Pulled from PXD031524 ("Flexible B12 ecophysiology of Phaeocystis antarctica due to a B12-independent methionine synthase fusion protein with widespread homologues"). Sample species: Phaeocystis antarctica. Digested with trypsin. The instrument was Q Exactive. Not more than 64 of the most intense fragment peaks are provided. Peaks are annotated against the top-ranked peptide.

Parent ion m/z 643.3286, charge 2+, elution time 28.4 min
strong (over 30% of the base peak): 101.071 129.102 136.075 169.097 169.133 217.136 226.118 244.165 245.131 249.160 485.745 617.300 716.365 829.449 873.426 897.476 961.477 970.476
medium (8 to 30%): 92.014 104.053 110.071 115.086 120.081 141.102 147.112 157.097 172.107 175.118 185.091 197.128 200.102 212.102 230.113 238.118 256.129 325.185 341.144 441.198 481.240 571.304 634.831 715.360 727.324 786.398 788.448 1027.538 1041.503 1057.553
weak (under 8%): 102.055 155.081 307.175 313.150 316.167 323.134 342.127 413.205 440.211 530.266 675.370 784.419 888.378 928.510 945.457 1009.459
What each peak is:
* 102.055 = Imm-E
* 104.053 = Imm-M
* 129.102 = y1-H2O
* 147.112 = y1
* 217.136 = a2
* 238.118 = internal-APS-H2O
* 244.165 = y2
* 245.131 = b2
* 256.129 = internal-APS
* 313.150 = internal-PSAG
* 316.167 = b3
* 485.745 = y10++
* 571.304 = y5
* 715.360 = y7
* 786.398 = y8
* 873.426 = y9
* 970.476 = y10
* 1041.503 = y11
Likeliest peptide: LMAPSAGSPTEPK (99%)
Modifications: none
Elemental formula: C55H92N14O19S
Precursor mass error: +3.3 ppm
Intensity explained: 36%
Backbone bonds with an ion: 8 of 12
Source protein: J domain-containing protein (PANT1444_LOCUS13592, A0A7S0EWR3)
Protein's organism: Phaeocystis antarctica
Measured neutral mass: 1284.643 Da
Residues whose order the peaks leave open: L1-M2, G7-S8, P9-E11
Probable co-eluting peptide: QTEVIVSGPGSGR (2+), giving y1 175.118, b2 230.113, y6 530.266, y7 617.300, y8 716.365, y9 829.449, y11 1057.553